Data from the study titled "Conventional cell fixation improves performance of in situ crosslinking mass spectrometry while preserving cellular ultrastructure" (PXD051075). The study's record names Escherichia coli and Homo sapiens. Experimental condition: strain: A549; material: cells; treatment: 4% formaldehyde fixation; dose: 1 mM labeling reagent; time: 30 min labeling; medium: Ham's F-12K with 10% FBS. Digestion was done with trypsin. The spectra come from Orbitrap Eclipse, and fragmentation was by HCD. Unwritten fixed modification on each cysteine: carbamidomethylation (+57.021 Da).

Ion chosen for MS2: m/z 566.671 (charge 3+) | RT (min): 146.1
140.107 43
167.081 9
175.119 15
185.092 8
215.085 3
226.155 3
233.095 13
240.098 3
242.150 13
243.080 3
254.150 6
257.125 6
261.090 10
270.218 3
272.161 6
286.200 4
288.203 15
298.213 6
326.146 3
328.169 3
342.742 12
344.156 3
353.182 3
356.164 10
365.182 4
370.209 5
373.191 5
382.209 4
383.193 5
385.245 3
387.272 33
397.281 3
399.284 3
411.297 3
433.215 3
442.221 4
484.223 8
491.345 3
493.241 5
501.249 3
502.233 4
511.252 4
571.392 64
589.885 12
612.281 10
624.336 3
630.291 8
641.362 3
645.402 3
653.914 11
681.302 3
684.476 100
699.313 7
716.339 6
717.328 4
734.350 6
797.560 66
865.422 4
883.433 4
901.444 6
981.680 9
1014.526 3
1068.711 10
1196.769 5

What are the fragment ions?
175.119 → y(1)
233.095 → a(2)
242.150 → internal-LQ
243.080 → b(2)-H2O
254.150 → internal-SK(prop)-H2O
257.125 → internal-QQ
261.090 → b(2)
270.218 → internal-K(prop)I-CO
272.161 → internal-SK(prop)
286.200 → y(4)++
288.203 → y(2)
298.213 → internal-K(prop)I
326.146 → internal-QQS-H2O
342.742 → y(5)++
344.156 → internal-QQS
356.164 → b(3)-H2O
370.209 → internal-LQQ
373.191 → internal-MLQ
385.245 → internal-SK(prop)I
387.272 → y(3)
397.281 → internal-LK(prop)V
399.284 → y(6)++
411.297 → internal-K(prop)IL
442.221 → b(7)-H2O++
484.223 → b(4)-H2O
491.345 → y(7)++
501.249 → internal-MLQQ
502.233 → b(4)
571.392 → y(4)
589.885 → y(9)-H2O++
612.281 → b(5)-H2O
630.291 → b(5)
653.914 → y(10)-H2O++
684.476 → y(5)
699.313 → b(6)-H2O
717.328 → b(6)
797.560 → y(6)
883.433 → b(7)-H2O
901.444 → b(7)
981.680 → y(7)
1014.526 → b(8)
1068.711 → y(8)
1196.769 → y(9)

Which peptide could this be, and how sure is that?
1) EMLQQSK(prop)ILK(prop)VIR, probability 90%

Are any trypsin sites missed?
No missed sites.

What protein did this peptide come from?
Heat shock protein HSP 90-alpha (HSP90AA1, P07900, Homo sapiens), residues 401 to 413; number of other genes with the same peptide: 1.